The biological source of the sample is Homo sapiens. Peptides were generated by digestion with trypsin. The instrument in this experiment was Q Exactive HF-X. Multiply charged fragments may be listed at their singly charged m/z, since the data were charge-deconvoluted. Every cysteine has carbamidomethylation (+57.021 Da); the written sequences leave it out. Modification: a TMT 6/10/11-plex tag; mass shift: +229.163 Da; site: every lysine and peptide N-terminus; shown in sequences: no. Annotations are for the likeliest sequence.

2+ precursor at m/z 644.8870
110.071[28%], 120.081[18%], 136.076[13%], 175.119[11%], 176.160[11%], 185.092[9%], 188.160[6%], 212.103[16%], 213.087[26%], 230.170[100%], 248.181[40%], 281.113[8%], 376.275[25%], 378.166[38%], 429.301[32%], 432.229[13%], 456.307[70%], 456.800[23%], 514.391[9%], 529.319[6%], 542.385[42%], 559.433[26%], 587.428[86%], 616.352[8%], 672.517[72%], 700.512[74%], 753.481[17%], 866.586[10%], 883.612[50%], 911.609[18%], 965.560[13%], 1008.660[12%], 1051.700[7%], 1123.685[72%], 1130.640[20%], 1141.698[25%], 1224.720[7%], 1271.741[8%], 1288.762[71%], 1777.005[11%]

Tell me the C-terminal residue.
F, phenylalanine.

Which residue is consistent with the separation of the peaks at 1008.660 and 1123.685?
Observed 115.025, residue mass 115.027, matched to aspartate (D).

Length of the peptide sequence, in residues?
Residue count: 7.

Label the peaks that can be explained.
whole tag = 230.170 | b1 = 587.428 | b2 = 700.512 | a2 = 672.517 | b6 = 1123.685 | precursor = 1288.762 | b4^2+ = 456.307 | a4 = 883.612 | y3 = 378.166 | a1 = 559.433 | internal PD = 213.087 | Imm-F = 120.081 | b4 = 911.609 | internal PN = 212.103 | b5 = 1008.660 | internal PD-CO = 185.092 | y2 = 281.113

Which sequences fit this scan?
KIPNPDF - 95%

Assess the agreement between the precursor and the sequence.
Taking 644.8869 as the calculated m/z, the error equals +0.1 ppm.